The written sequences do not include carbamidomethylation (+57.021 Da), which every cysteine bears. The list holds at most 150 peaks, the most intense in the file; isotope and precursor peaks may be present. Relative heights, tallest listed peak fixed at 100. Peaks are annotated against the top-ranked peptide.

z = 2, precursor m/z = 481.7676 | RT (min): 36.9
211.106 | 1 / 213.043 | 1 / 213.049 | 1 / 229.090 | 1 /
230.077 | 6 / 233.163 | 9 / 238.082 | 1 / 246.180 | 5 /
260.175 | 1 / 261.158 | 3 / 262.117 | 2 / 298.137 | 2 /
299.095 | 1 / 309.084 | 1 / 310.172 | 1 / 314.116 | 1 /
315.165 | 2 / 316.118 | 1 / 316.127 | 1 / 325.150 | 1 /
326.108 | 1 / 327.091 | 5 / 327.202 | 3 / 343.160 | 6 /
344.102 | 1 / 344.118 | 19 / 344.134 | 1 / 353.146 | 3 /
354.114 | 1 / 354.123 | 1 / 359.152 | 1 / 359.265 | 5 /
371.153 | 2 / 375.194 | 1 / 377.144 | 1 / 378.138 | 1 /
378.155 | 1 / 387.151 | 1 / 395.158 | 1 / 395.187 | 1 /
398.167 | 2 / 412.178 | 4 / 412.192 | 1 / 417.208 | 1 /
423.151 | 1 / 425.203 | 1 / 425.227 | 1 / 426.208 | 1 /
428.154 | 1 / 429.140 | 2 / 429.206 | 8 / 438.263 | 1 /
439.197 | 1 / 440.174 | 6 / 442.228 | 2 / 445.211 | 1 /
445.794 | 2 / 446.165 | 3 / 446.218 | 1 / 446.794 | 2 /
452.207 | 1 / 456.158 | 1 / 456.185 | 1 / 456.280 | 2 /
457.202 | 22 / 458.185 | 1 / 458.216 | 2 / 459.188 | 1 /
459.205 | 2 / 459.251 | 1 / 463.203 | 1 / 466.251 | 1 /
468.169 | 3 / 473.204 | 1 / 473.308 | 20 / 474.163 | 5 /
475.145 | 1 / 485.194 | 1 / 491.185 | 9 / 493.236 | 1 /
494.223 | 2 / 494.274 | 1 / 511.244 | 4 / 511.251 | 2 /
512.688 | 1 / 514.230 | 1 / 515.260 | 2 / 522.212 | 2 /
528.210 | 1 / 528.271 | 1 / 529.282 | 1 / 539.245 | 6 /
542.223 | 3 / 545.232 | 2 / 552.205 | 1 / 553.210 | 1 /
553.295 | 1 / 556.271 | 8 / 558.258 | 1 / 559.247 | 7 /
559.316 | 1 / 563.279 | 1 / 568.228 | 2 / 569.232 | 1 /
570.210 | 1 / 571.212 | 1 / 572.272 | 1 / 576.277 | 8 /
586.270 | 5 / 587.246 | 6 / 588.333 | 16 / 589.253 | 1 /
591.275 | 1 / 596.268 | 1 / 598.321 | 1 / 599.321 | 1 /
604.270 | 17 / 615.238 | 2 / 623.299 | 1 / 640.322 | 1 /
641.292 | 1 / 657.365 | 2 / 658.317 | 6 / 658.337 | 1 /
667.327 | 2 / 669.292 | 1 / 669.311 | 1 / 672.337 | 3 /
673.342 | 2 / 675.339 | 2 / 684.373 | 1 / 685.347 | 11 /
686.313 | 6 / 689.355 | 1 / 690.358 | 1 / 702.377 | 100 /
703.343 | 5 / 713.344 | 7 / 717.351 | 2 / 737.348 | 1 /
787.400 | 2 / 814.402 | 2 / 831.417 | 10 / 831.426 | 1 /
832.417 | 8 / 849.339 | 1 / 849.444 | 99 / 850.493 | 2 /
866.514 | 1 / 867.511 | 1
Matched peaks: 375.194: y3; 702.377: y6; 849.444: y7; 425.227: y7²⁺; 261.158: b2; 473.308: b4; 588.333: b5; 473.204: y4-NH3; 586.270: y5-NH3; 684.373: y6-H2O; 685.347: y6-NH3; 831.426: y7-H2O; 233.163: a2
Suggested sequence: LFVLDAER 0.80

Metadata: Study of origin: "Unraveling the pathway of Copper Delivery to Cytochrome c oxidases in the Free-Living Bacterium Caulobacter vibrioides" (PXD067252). Sample species: Caulobacter vibrioides NA1000. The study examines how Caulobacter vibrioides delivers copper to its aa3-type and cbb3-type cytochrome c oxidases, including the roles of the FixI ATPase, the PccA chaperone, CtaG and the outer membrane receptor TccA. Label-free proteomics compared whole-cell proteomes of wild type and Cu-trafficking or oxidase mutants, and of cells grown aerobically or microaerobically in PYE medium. The sample: strain: NA1000; material: whole cells. Digest: trypsin. MS/MS acquired on timsTOF Pro.